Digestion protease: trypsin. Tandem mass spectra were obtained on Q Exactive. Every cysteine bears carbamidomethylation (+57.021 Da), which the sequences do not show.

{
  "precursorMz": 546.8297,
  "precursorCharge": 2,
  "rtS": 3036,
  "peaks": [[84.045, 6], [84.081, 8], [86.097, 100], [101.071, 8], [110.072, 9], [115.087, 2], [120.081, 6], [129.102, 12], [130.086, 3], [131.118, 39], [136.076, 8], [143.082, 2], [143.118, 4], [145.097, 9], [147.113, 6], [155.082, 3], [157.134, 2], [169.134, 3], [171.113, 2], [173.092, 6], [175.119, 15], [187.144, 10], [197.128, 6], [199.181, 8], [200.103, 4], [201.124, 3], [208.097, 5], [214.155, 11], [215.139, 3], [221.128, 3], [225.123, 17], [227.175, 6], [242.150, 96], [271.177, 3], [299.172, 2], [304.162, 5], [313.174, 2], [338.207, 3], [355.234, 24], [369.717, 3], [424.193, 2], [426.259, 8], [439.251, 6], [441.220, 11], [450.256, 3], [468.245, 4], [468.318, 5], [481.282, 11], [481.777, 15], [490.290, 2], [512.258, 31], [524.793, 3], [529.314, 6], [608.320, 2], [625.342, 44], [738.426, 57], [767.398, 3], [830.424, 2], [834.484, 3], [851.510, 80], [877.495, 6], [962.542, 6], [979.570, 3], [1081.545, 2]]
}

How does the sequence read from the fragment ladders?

The precursor ion at m/z 546.8297 carries charge 2+, so its neutral mass is 1091.645 Da.

y ladder, starting at 19.018 for water plus a proton, read from the C-terminus:
y1 175.119: +156.101 = R
y2 304.162: +129.043 = E
y3 441.220: +137.058 = H
y4 512.258: +71.038 = A
y5 625.342: +113.084 = L/I
y6 738.426: +113.084 = L/I
y7 851.510: +113.084 = L/I
y8 979.570: +128.060 = Q
From the end of the y ladder to the whole peptide (MH+): 113.08 = L/I

The b ladder begins at 1.007 (a proton) and is read from the N-terminus:
b2 242.150: +241.143 = a gap that could be L/I + Q
b3 355.234: +113.084 = L/I
b4 468.318: +113.084 = L/I

The peptide that matches is LQILLAHER, with a calculated mass of 1091.645 Da. These steps cannot tell L from I.

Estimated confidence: 99%
Peak assignments:
84.045  immonium E-H2O
86.097  immonium L/I
101.071  immonium Q
110.072  immonium H
175.119  y1
199.181  int IL-CO
214.155  a2
225.123  b2-NH3
227.175  int IL
242.150  b2
304.162  y2
313.174  y5(2+)
338.207  b3-NH3
355.234  b3
369.717  y6(2+)
424.193  y3-NH3
426.259  y7(2+)
441.220  y3
468.318  b4
481.282  y8-H2O(2+)
481.777  y8-NH3(2+)
490.290  y8(2+)
512.258  y4
608.320  y5-NH3
625.342  y5
738.426  y6
834.484  y7-NH3
851.510  y7
962.542  y8-NH3
979.570  y8